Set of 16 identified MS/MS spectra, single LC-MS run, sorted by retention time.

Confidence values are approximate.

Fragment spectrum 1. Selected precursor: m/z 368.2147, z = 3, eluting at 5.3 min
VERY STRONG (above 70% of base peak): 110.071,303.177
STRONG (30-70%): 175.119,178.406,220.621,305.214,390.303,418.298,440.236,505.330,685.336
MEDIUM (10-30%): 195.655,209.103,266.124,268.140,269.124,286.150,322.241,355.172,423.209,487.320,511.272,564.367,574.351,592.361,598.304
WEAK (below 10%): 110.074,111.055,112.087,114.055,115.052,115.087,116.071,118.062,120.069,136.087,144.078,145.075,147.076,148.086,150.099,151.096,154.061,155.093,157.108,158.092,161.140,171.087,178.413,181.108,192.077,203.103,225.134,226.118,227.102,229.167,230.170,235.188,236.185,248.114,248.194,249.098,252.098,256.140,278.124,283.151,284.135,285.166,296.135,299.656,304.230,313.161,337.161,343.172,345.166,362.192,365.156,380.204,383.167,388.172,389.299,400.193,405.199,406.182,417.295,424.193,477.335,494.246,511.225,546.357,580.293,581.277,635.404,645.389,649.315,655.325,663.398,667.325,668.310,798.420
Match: [TMTpro]-ISSAHQR (99%)
Chemical formula: C40[13C]7H80N14[15N]2O14
Calculated mass: 1101.6215 Da
Intensity explained: 71%
Cleavages seen: 6 of 6
Organism: Homo sapiens
Observed mass: 1101.622 Da
Peak identities: Imm-H (110.071); Imm-R-17 (112.087); y1-18 (157.108); y1-17 (158.092); y1 (175.119); int AH-28 (181.108); int AH (209.103); y3(2+) (220.621); y4(2+) (256.140); int HQ (266.124); int SAH-18 (278.124); y2-18 (285.166); y2-17 (286.150); int SAH (296.135); y5(2+) (299.656); y2 (303.177); tag ion (305.214); int AHQ (337.161); y6(2+) (343.172); int SSAH (383.167); a1 (390.303); b1 (418.298); y3-17 (423.209); int SAHQ (424.193); y3 (440.236); a2 (477.335); b2-18 (487.320); y4-17 (494.246); b2 (505.330); y4 (511.272); a3 (564.367); b3-18 (574.351); y5-18 (580.293); y5-17 (581.277); b3 (592.361); y5 (598.304); a4 (635.404); b4-18 (645.389); b4 (663.398); y6-18 (667.325); y6-17 (668.310); y6 (685.336)

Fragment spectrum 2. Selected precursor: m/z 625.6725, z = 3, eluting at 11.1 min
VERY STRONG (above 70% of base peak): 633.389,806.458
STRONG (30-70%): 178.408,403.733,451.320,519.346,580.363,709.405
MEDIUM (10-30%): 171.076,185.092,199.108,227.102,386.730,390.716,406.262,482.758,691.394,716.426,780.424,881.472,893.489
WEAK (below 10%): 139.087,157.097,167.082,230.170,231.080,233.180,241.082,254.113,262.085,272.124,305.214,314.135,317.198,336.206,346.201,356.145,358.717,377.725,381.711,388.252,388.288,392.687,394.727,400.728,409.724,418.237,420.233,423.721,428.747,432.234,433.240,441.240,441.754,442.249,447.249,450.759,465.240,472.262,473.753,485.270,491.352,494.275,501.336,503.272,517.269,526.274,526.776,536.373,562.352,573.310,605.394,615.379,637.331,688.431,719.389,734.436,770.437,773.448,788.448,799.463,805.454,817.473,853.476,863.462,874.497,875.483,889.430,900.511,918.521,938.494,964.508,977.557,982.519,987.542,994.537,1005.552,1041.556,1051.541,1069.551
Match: [TMTpro]-TLNM[Oxidation]TTSPEEK[TMTpro] (99%)
Chemical formula: C67[13C]14H137N15[15N]4O28S
Calculated mass: 1873.9952 Da
Intensity explained: 70%
Cleavages seen: 10 of 10
Organism: Homo sapiens
Observed mass: 1873.996 Da
Peak identities: int SP-28 (157.097); int SP-18 (167.082); int SP (185.092); int PE-28 (199.108); int PE (227.102); int NM[Oxidation] (262.085); tag ion (305.214); int SPE (314.135); y3-18(2+) (346.201); int PEE (356.145); y4-18(2+) (394.727); y4(2+) (403.733); b1 (406.262); y5(2+) (447.249); y1 (451.320); a2 (491.352); b2-18 (501.336); b2 (519.346); y2-18 (562.352); y2 (580.363); a3 (605.394); b3-18 (615.379); b3 (633.389); y3-18 (691.394); y3 (709.405); b4-64 (716.426); b4 (780.424); y4-18 (788.448); y4 (806.458); b5-64 (817.473); a5 (853.476); b5-18 (863.462); y5-18 (875.483); b5 (881.472); y5 (893.489); b6-64 (918.521); b6-18 (964.508); b6 (982.519); y6 (994.537); b7-64 (1005.552); a7 (1041.556); b7-18 (1051.541); b7 (1069.551)

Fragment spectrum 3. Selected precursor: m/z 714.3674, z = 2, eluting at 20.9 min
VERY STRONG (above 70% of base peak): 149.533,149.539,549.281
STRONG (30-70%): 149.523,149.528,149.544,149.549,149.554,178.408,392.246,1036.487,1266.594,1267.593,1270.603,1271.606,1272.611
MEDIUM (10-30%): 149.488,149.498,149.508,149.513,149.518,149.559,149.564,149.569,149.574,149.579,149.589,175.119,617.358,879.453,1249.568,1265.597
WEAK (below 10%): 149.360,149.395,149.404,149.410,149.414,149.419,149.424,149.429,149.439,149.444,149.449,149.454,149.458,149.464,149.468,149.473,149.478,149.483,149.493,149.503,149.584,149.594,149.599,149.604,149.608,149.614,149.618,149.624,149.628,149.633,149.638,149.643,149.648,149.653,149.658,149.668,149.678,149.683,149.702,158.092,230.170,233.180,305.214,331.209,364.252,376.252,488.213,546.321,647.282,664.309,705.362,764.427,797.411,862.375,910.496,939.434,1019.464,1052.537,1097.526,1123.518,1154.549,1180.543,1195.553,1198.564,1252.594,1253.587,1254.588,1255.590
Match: [TMTpro]-SPGAFDMSGVR (99%)
Chemical formula: C55[13C]7H99N15[15N]2O19S
Calculated mass: 1426.7199 Da
Intensity explained: 21%
Cleavages seen: 9 of 10
Organism: Homo sapiens
Observed mass: 1426.720 Da
Peak identities: y1-17 (158.092); y1 (175.119); tag ion (305.214); y3 (331.209); a1 (364.252); b1 (392.246); int PGAFD (488.213); b3 (546.321); y5 (549.281); b4 (617.358); y6-17 (647.282); y6 (664.309); precursor-18(2+) (705.362); b5 (764.427); b6 (879.453); y9 (939.434); y10-17 (1019.464); y10 (1036.487); b8 (1097.526); b9 (1154.549)

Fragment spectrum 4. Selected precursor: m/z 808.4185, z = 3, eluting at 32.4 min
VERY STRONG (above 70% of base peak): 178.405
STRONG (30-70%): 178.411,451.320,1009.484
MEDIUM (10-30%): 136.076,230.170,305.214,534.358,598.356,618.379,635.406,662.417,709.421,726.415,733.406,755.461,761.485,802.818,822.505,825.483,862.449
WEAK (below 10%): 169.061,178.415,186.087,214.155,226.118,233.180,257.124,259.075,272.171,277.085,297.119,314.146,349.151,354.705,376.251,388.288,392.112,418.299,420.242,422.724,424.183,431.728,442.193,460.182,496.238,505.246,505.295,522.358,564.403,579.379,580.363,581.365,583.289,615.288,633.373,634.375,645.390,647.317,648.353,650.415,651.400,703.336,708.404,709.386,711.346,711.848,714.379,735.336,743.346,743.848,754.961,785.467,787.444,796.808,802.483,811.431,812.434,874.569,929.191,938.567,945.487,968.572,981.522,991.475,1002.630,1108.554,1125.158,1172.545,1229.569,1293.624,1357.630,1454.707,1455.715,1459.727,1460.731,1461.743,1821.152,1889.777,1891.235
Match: [TMTpro]-AELDEM[Oxidation]YGQQIVQM[Oxidation]K[TMTpro] (99%)
Chemical formula: C92[13C]14H173N21[15N]4O34S2
Calculated mass: 2422.2369 Da
Intensity explained: 41%
Cleavages seen: 14 of 14
Organism: Homo sapiens
Observed mass: 2422.234 Da
Peak identities: Imm-Y (136.076); tag ion (305.214); int GQQ (314.146); int YGQ (349.151); b1 (376.251); int DEM[Oxidation] (392.112); y1 (451.320); b2 (505.295); y2-64 (534.358); y2 (598.356); b3 (618.379); y3-64 (662.417); y3-18 (708.404); y3-17 (709.386); y3 (726.415); b4 (733.406); y4-64 (761.485); y4 (825.483); b5 (862.449); y5-64 (874.569); y5 (938.567); b6-64 (945.487); b6-18 (991.475); y6-64 (1002.630); b6 (1009.484); b7-64 (1108.554); b7 (1172.545); b8 (1229.569); b9-64 (1293.624); b9 (1357.630)
Likely co-fragmented peptide: [TMTpro]-LYQIPQTDM[Oxidation]AEC[Carbamidomethyl]AEK[TMTpro] [z=3] - y2 (580.363); b2 (581.365); y3 (651.400); b3 (709.421); y4 (811.431); b4 (822.505)

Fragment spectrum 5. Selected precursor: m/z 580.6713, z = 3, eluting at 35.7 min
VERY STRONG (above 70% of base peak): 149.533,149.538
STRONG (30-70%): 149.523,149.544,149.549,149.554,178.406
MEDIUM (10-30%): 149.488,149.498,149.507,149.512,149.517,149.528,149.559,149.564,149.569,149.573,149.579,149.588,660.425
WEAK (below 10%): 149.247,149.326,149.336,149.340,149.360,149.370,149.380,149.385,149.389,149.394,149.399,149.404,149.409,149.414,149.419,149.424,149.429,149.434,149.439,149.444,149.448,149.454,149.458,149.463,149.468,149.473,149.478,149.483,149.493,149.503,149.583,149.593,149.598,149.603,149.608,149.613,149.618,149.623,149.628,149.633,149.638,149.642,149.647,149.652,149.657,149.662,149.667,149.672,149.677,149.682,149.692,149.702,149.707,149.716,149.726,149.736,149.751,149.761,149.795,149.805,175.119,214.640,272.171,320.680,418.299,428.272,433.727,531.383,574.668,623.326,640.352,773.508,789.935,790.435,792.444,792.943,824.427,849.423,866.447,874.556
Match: [TMTpro]-ILELTPEPDRPR (90%)
Chemical formula: C71[13C]7H131N19[15N]2O23
Calculated mass: 1738.9902 Da
Intensity explained: 11%
Cleavages seen: 9 of 11
Organism: Homo sapiens
Observed mass: 1738.992 Da
Peak identities: y1 (175.119); y3(2+) (214.640); y2 (272.171); y5(2+) (320.680); b1 (418.299); y3 (428.272); y7(2+) (433.727); b2 (531.383); precursor-18(3+) (574.668); y5-17 (623.326); y5 (640.352); b3 (660.425); b4 (773.508); y7-17 (849.423); y7 (866.447); b5 (874.556)

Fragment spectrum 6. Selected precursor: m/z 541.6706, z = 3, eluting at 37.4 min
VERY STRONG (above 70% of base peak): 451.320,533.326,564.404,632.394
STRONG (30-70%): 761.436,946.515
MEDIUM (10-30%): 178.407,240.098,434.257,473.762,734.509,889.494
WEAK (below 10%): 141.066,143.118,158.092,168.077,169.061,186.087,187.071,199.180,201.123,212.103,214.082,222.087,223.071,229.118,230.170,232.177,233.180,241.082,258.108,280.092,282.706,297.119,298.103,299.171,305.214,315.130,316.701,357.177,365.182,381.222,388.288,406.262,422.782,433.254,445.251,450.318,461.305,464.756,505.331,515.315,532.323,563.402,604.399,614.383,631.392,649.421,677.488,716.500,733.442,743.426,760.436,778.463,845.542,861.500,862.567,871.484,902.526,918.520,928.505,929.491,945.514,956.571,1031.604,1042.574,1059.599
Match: [TMTpro]-EVVEQGLLK[TMTpro] (99%)
Chemical formula: C61[13C]14H129N13[15N]4O21
Calculated mass: 1621.9900 Da
Intensity explained: 84%
Cleavages seen: 8 of 8
Organism: Homo sapiens
Observed mass: 1621.990 Da
Peak identities: int QG-28 (158.092); int QG (186.087); int VE-28 (201.123); int VE (229.118); int EQ-18 (240.098); int EQ (258.108); y2(2+) (282.706); int EQG-18 (297.119); int QGL (299.171); tag ion (305.214); int EQG (315.130); int VEQ (357.177); a1 (406.262); b1 (434.257); y1 (451.320); a2 (505.331); b2-18 (515.315); b2 (533.326); y2 (564.404); a3 (604.399); b3-18 (614.383); b3 (632.394); y3 (677.488); y4-18 (716.500); a4 (733.442); y4 (734.509); b4-18 (743.426); b4 (761.436); y5-17 (845.542); a5 (861.500); y5 (862.567); b5-18 (871.484); b5 (889.494); a6 (918.520); b6-18 (928.505); b6-17 (929.491); b6 (946.515); a7 (1031.604); b7-17 (1042.574); b7 (1059.599)

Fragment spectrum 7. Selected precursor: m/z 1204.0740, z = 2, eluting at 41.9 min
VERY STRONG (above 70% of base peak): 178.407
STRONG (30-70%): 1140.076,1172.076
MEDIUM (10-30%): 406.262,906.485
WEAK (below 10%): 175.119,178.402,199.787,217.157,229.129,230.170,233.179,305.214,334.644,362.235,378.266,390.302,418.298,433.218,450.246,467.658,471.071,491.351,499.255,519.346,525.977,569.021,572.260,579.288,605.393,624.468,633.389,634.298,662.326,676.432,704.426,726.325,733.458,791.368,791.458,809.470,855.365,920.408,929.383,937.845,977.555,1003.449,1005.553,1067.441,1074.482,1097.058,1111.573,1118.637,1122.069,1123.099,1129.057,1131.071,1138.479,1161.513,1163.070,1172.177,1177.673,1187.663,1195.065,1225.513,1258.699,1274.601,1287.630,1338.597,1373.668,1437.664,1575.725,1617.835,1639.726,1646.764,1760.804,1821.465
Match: [TMTpro]-TLNASDVLSAM[Oxidation]EEM[Oxidation]EFQR (99%)
Chemical formula: C94[13C]7H164N24[15N]2O37S2
Calculated mass: 2406.1368 Da
Intensity explained: 43%
Cleavages seen: 13 of 17
Organism: Homo sapiens
Observed mass: 2406.133 Da
Peak identities: y1 (175.119); tag ion (305.214); a1 (378.266); b1 (406.262); y3-17 (433.218); y3 (450.246); a2 (491.351); b2 (519.346); y4 (579.288); a3 (605.393); b3 (633.389); y5-64 (662.326); a4 (676.432); b4 (704.426); y5 (726.325); y6-64 (791.368); b5 (791.458); y6 (855.365); b6 (906.485); y7-64 (920.408); a7 (977.555); b7 (1005.553); y8-64 (1067.441); b8 (1118.637); y9-64 (1138.479); precursor-64(2+) (1172.076); b9-18 (1187.663); precursor-18(2+) (1195.065); y10-64 (1225.513); b10-18 (1258.699); y11-64 (1338.597); y12-64 (1437.664); b13-64 (1617.835); y14-64 (1639.726)

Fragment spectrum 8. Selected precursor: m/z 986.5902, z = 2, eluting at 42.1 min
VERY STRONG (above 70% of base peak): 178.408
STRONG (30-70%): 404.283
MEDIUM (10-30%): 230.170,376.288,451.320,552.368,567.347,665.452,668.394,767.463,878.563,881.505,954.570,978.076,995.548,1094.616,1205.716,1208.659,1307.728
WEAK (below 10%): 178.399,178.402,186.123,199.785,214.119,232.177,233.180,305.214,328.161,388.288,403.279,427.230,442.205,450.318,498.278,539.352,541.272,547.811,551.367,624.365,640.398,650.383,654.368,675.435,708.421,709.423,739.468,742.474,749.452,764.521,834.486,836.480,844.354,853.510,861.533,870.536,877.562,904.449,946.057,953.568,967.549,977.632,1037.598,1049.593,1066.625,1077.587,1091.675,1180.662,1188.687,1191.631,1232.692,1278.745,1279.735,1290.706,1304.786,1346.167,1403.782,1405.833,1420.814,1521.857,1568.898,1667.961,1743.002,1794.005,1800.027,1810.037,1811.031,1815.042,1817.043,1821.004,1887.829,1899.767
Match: [TMTpro]-VYTVNNVNVITK[TMTpro] (99%)
Chemical formula: C77[13C]14H152N18[15N]4O25
Calculated mass: 1971.1650 Da
Intensity explained: 66%
Cleavages seen: 11 of 11
Organism: Homo sapiens
Observed mass: 1971.166 Da
Peak identities: int VN-28 (186.123); int VN (214.119); tag ion (305.214); int VNN (328.161); a1 (376.288); b1 (404.283); int VNNV (427.230); int NNVN (442.205); y1 (451.320); a2 (539.352); y2 (552.368); b2 (567.347); a3 (640.398); b3-18 (650.383); y3 (665.452); b3 (668.394); a4 (739.468); b4-18 (749.452); y4 (764.521); b4 (767.463); a5 (853.510); y5-17 (861.533); y5 (878.563); b5 (881.505); a6 (967.549); y6 (977.632); precursor-17(2+) (978.076); b6 (995.548); a7 (1066.625); b7-17 (1077.587); y7 (1091.675); b7 (1094.616); a8 (1180.662); y8-17 (1188.687); b8-17 (1191.631); y8 (1205.716); b8 (1208.659); a9 (1279.735); b9-17 (1290.706); y9 (1304.786); b9 (1307.728); b10-17 (1403.782); y10 (1405.833); b10 (1420.814); b11 (1521.857); y11 (1568.898)

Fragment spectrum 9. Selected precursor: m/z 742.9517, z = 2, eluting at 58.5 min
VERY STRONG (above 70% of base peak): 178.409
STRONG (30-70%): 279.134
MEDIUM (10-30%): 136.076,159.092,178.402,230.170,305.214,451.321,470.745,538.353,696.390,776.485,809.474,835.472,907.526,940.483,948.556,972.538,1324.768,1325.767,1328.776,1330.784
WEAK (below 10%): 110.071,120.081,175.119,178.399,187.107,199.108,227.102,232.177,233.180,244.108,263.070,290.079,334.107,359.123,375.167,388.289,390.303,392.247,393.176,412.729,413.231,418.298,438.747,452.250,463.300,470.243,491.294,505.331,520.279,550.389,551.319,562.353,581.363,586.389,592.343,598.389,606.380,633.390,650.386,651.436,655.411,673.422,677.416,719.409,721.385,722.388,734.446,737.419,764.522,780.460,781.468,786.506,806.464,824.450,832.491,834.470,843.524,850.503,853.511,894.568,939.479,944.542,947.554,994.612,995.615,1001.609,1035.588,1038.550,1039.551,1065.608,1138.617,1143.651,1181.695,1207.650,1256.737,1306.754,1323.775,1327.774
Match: [TMTpro]-WTELLSK[TMTpro] (90%)
Chemical formula: C57[13C]14H115N11[15N]4O18
Calculated mass: 1483.8896 Da
Intensity explained: 14%
Cleavages seen: 6 of 6
Organism: Homo sapiens
Observed mass: 1483.889 Da
Peak identities: Imm-W (159.092); tag ion (305.214); y1 (451.321); a1 (463.300); b1 (491.294); y2 (538.353); b2 (592.343); y3 (651.436); b3 (721.385); precursor-17(2+) (734.446); y4 (764.522); b4 (834.470); b5 (947.554); y6 (994.612)

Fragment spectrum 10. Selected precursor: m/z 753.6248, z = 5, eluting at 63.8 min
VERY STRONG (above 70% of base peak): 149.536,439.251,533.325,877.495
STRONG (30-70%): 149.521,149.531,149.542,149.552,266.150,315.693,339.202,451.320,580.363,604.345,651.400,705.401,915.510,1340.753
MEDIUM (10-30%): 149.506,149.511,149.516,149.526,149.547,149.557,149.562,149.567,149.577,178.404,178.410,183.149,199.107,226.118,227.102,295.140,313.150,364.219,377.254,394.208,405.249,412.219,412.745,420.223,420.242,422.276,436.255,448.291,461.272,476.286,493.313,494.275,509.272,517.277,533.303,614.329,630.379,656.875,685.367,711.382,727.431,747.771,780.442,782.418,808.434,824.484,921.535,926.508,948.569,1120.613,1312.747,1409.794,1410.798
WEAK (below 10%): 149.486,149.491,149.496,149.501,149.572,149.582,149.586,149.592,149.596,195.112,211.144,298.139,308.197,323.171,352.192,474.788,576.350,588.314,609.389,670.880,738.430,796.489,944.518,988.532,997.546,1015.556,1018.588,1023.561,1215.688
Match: [TMTpro]-DLPPPPPPPQPPAPIQPQSVPPPIQPEAEK[TMTpro] (99%)
Chemical formula: C163[13C]14H277N37[15N]4O48
Calculated mass: 3763.0846 Da
Intensity explained: 52%
Cleavages seen: 16 of 29
Organism: Homo sapiens
Observed mass: 3763.088 Da
Peak identities: int PPA (266.150); int PQS-18 (295.140); int PEA (298.139); int LPP (308.197); int PQS (313.150); int PPQ (323.171); int PIQ (339.202); int QPPA (394.208); int LPPP (405.249); int PQSV (412.219); int PPPQ (420.223); b1 (420.242); int PIQP (436.255); y5(2+) (439.251); y1 (451.320); int PPAPI (476.286); y6-18(2+) (494.275); int PQSVP (509.272); int PPPPQ (517.277); b2 (533.325); y2 (580.363); int PPQPPA (588.314); int PPAPIQ (604.345); int PPPPPQ (614.329); b3 (630.379); y3 (651.400); y9(2+) (656.875); y10(2+) (705.401); b4 (727.431); y4 (780.442); a5 (796.489); b5 (824.484); y5 (877.495); b6 (921.535); y6-17 (988.532); b7 (1018.588); y8 (1215.688); y9 (1312.747); b10 (1340.753); y10 (1409.794); y10 13C (1410.798)

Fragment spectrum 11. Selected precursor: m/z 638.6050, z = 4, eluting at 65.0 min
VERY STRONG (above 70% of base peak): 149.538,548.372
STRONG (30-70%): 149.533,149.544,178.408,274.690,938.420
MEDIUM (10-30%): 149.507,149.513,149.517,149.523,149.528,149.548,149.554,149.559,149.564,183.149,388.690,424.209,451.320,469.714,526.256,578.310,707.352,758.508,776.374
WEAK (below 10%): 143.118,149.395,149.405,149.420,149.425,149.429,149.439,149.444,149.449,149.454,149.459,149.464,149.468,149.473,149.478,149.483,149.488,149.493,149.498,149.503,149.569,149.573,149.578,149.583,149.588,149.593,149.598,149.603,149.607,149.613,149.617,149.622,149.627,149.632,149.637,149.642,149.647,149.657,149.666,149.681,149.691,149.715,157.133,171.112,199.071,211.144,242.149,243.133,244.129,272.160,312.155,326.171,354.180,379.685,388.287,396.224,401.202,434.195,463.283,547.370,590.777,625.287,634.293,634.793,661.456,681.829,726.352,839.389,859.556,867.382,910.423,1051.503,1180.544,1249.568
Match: [TMTpro]-GTDEC[Carbamidomethyl]AIESIAVAATPIPK[TMTpro] (99%)
Chemical formula: C99[13C]14H189N23[15N]4O36S
Calculated mass: 2550.3860 Da
Intensity explained: 29%
Cleavages seen: 12 of 18
Organism: Homo sapiens
Observed mass: 2550.391 Da
Peak identities: int AVA (242.149); int AAT (244.129); int SIA (272.160); y2(2+) (274.690); int AIES (401.202); y1 (451.320); b2 (463.283); y2 (548.372); b3 (578.310); y3 (661.456); b4 (707.352); y4 (758.508); a5 (839.389); y5 (859.556); b5 (867.382); a6 (910.423); b6 (938.420); b7 (1051.503); b8 (1180.544); b9-18 (1249.568)

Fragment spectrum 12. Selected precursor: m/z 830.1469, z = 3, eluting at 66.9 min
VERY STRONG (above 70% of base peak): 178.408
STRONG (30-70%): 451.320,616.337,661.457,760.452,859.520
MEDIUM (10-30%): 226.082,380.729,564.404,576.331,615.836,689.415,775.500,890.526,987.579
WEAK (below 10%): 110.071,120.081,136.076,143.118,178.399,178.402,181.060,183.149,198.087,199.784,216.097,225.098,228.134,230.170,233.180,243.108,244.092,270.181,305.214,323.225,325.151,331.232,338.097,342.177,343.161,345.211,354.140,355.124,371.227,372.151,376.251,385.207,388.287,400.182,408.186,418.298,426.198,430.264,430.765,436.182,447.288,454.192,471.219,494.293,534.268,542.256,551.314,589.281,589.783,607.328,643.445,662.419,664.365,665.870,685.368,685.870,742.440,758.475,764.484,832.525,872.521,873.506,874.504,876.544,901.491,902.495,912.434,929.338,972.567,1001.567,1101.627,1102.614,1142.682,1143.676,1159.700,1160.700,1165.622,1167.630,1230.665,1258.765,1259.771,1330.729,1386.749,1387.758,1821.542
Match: [TMTpro]-AAELAVQNEVGLVDNPLK[TMTpro] (99%)
Chemical formula: C98[13C]14H188N24[15N]4O34
Calculated mass: 2487.4194 Da
Intensity explained: 60%
Cleavages seen: 16 of 17
Organism: Homo sapiens
Observed mass: 2487.419 Da
Peak identities: int NE-28 (216.097); int NE-18 (226.082); int VQ (228.134); int QN (243.108); int NE (244.092); int VGL (270.181); tag ion (305.214); int NEV-18 (325.151); y3(2+) (331.232); int VQN (342.177); int NEV (343.161); int QNE-18 (354.140); int QNE (372.151); b1 (376.251); int AELA (385.207); int NEVG (400.182); int VDNP (426.198); b2 (447.288); y1 (451.320); int VQNE (471.219); y2 (564.404); b3 (576.331); y3-18 (643.445); y3 (661.457); b4 (689.415); b5-18 (742.440); y4-17 (758.475); b5 (760.452); y4 (775.500); b6 (859.520); y5-18 (872.521); y5-17 (873.506); y5 (890.526); y6-17 (972.567); b7 (987.579); b8 (1101.627); y8-17 (1142.682); y8-17 13C (1143.676); y8 (1159.700); y8 13C (1160.700); b9 (1230.665); y9 (1258.765); y9 13C (1259.771); b11 (1386.749); b11 13C (1387.758)

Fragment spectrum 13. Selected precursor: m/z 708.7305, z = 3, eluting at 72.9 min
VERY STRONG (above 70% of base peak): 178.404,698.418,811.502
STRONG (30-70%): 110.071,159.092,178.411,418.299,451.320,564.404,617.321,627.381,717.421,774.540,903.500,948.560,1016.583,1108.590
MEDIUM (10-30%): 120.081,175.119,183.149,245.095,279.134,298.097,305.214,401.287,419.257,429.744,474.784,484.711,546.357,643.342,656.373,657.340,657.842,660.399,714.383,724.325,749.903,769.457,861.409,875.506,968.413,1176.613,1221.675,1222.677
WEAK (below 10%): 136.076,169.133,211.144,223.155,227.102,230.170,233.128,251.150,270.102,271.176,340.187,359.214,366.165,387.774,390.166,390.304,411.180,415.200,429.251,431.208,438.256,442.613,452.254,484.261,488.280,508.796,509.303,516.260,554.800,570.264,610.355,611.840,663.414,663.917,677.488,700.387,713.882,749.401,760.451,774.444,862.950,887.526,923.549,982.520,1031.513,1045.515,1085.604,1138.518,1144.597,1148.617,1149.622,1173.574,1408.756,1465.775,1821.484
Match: [TMTpro]-IQNGWLC[Carbamidomethyl]HLAPEIIR (99%)
Chemical formula: C90[13C]7H155N25[15N]2O24S
Calculated mass: 2123.1635 Da
Intensity explained: 57%
Cleavages seen: 12 of 14
Organism: Homo sapiens
Observed mass: 2123.170 Da
Peak identities: Imm-H (110.071); Imm-W (159.092); y1 (175.119); int HL-28 (223.155); int PE (227.102); int HL (251.150); int C[Carbamidomethyl]H-28 (270.102); y2-17 (271.176); int C[Carbamidomethyl]H (298.097); tag ion (305.214); int PEI (340.187); a1 (390.304); y3 (401.287); int LC[Carbamidomethyl]H (411.180); b1 (418.299); y8(2+) (474.784); b2 (546.357); y9(2+) (554.800); y5-17 (610.355); y5 (627.381); b8(2+) (657.340); b8(2+) 13C (657.842); b3 (660.399); y6 (698.418); b4-17 (700.387); b9(2+) (713.882); b9(2+) 13C (714.383); b4 (717.421); b10(2+) (749.401); b10(2+) 13C (749.903); y7 (811.502); a5 (875.506); b5 (903.500); y8 (948.560); b6 (1016.583); y9 (1108.590); a7 (1148.617); a7 13C (1149.622); b7 (1176.613); y10 (1221.675); y10 13C (1222.677); b9-18 (1408.756)

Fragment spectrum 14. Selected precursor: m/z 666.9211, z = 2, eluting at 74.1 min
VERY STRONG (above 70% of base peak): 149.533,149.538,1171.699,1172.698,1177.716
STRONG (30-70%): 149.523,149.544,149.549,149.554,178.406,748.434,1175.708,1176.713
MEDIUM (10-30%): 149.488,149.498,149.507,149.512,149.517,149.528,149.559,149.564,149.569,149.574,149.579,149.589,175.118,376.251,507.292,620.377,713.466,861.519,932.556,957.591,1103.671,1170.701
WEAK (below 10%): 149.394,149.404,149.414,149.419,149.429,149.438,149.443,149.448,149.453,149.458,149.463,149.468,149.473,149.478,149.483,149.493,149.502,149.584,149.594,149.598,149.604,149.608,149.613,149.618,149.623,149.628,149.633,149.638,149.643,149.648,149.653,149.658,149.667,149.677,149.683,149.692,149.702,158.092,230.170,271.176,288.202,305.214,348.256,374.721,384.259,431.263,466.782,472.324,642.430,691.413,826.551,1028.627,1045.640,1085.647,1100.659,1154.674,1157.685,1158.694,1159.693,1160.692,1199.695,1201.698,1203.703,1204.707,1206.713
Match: [TMTpro]-AMIAGLALLR (90%)
Chemical formula: C54[13C]7H110N14[15N]2O14S
Calculated mass: 1331.8284 Da
Intensity explained: 15%
Cleavages seen: 9 of 9
Organism: Homo sapiens
Observed mass: 1331.828 Da
Peak identities: y1-17 (158.092); y1 (175.118); y2-17 (271.176); y2 (288.202); tag ion (305.214); a1 (348.256); b1 (376.251); y3-17 (384.259); y4 (472.324); b2 (507.292); b3 (620.377); y6 (642.430); b4 (691.413); y7 (713.466); b5 (748.434); y8 (826.551); b6 (861.519); b7 (932.556); y9 (957.591); b8 (1045.640)

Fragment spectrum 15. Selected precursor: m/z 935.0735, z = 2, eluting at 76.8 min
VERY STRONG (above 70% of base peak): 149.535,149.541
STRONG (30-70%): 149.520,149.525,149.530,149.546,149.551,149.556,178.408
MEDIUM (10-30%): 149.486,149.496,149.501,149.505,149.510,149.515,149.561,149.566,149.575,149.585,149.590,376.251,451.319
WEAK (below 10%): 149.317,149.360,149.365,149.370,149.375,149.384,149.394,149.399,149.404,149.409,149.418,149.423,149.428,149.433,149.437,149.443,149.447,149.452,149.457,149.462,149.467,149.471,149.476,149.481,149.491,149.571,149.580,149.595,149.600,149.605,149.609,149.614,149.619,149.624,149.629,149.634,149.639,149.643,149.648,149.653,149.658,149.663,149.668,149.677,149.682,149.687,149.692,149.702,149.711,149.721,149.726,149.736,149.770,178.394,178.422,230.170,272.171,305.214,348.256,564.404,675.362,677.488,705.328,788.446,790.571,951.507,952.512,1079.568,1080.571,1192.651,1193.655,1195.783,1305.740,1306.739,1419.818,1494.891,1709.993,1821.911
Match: [TMTpro]-APSDLYQIILK[TMTpro] (90%)
Chemical formula: C75[13C]14H147N15[15N]4O23
Calculated mass: 1868.1268 Da
Intensity explained: 10%
Cleavages seen: 8 of 10
Organism: Homo sapiens
Observed mass: 1868.132 Da
Peak identities: tag ion (305.214); a1 (348.256); b1 (376.251); y1 (451.319); y2 (564.404); b4 (675.362); y3 (677.488); b5 (788.446); y4 (790.571); b6 (951.507); b6 13C (952.512); b7 (1079.568); b7 13C (1080.571); b8 (1192.651); b8 13C (1193.655); b9 (1305.740)

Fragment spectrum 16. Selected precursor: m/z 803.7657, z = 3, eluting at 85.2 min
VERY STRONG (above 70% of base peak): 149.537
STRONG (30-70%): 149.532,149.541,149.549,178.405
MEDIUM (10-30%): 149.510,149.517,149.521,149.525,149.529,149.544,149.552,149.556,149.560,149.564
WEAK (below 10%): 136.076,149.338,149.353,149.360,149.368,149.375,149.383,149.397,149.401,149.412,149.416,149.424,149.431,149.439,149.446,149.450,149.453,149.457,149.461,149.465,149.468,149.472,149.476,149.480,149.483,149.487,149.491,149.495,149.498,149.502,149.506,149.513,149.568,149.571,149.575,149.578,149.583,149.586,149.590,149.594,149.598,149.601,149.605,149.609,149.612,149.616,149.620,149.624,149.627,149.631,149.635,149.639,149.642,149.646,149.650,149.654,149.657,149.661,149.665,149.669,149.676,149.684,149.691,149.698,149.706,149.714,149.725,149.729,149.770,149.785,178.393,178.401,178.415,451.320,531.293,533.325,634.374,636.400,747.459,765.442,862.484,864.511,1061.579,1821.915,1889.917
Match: [TMTpro]-DLTLDQAYSYAVENAK[TMTpro] (90%)
Chemical formula: C95[13C]14H171N21[15N]4O35
Calculated mass: 2408.2721 Da
Intensity explained: 4%
Cleavages seen: 9 of 15
Organism: Homo sapiens
Observed mass: 2408.275 Da
Peak identities: Imm-Y (136.076); y1 (451.320); b2 (533.325); b3 (634.374); y3 (636.400); b4 (747.459); y4 (765.442); b5 (862.484); y5 (864.511); b7 (1061.579)

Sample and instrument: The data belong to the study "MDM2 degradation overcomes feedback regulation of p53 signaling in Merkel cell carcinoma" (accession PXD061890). Material from Homo sapiens was analysed. Protease used: trypsin. Data were collected with HCD fragmentation on Orbitrap Fusion Lumos.